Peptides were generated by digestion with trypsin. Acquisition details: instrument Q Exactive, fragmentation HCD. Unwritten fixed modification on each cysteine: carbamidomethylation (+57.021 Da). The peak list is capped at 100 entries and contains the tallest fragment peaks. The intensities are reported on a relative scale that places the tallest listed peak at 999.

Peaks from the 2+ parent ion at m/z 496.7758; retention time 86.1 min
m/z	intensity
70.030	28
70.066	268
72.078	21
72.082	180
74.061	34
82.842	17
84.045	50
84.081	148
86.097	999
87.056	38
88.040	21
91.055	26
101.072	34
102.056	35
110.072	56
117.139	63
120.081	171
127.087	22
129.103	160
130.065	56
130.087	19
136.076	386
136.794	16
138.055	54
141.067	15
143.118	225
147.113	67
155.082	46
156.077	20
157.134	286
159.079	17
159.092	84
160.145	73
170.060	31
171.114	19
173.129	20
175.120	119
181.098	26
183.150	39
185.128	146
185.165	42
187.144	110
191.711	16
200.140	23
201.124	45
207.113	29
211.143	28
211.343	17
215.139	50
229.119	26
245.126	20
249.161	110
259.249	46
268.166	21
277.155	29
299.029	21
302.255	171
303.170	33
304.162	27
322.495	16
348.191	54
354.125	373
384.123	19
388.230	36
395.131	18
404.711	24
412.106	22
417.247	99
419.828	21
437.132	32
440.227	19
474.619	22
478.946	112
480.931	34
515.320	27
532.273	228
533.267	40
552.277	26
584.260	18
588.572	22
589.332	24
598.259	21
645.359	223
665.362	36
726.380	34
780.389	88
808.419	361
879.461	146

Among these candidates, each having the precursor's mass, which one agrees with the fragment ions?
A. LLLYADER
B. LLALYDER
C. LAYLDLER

LAYLDLER, candidate C. Matched ions (b and y): 4 for A, 4 for B and 11 for C.

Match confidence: 99%
Marked peaks: 175.120 (y1 +R), 304.162 (y2 +E), 417.247 (y3 +L), 532.273 (y4 +D), 645.359 (y5 +L), 808.419 (y6 +Y), 404.711 (y6++), 879.461 (y7 +A), 440.227 (y7++), 185.128 (b2 +LA), 348.191 (b3 +Y), 157.134 (a2), 201.124 (int. LD-CO), 229.119 (int. LD), 249.161 (int. YL-CO), 277.155 (int. YL), 84.045 (E-H2O immonium), 86.097 (L/I immonium), 88.040 (D immonium), 102.056 (E immonium), 136.076 (Y immonium)